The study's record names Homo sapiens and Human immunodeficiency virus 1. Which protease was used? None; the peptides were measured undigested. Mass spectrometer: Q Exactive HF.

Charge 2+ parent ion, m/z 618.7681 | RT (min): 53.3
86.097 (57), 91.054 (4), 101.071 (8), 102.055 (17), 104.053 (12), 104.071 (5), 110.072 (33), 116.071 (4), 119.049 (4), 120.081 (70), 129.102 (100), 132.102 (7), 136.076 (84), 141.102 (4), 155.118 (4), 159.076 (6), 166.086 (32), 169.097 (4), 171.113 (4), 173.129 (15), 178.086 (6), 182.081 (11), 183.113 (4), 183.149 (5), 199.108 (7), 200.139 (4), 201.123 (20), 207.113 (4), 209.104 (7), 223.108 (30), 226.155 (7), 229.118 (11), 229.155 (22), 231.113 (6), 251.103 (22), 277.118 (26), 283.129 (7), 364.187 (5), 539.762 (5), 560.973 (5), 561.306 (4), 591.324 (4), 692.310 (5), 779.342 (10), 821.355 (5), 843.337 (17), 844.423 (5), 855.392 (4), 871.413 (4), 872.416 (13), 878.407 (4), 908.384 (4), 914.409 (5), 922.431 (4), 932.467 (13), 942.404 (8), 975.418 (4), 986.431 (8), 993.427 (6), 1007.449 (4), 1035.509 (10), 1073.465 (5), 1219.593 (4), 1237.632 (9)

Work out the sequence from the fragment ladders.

Precursor record: m/z 618.7681 | charge 2+ | neutral mass 1235.522 Da.

Starting from water plus a proton (19.018), the y series reads from the C-terminus:
y1 166.086: +147.068 = F
y ion 855.392: +689.306 = a gap, left open
y ion 986.431: +131.039 = M
y ion 1073.465: +87.034 = S
From the last y ion to the intact peptide (MH+): 163.06 = Y

b series (read from the N-terminus; start 1.007, a proton):
b2 251.103: +250.096 = a gap that may be C + F, or S + Y (this step gives no order)
b ion 843.337: +592.234 = a gap, left open
b ion 942.404: +99.067 = V
From the last b ion up to MH+ less water: 276.11 = a gap that may be E + F (this step gives no order)

b 843.337 plus y 855.392 differs from the neutral mass plus two protons by 461.19 = a gap, left open
b 942.404 plus y 166.086 differs from the neutral mass plus two protons by 129.05 = E

These steps get as far as YSM<461.19>VEF, leaving the gaps open.

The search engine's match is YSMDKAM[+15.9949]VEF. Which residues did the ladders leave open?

Gap 461.19 -> DKAM[+15.9949] (461.194)
Whole peptide: calculated 1235.520 Da, measured 1235.522.

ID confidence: strong, 95%
Could also be: YSM[+15.9949]DKAMVEF - very weak, 5%
Peaks accounted for for the leading candidate: [(102.055, "E immonium"), (104.053, "M immonium"), (120.081, "F immonium"), (136.076, "Y immonium"), (166.086, "y1"), (223.108, "a2"), (251.103, "b2"), (277.118, "y2-H2O"), (779.342, "b7-CH4SO"), (843.337, "b7"), (855.392, "y7"), (878.407, "b8-CH4SO"), (914.409, "a8"), (922.431, "y8-CH4SO"), (942.404, "b8"), (986.431, "y8"), (1007.449, "b9-CH4SO"), (1073.465, "y9")]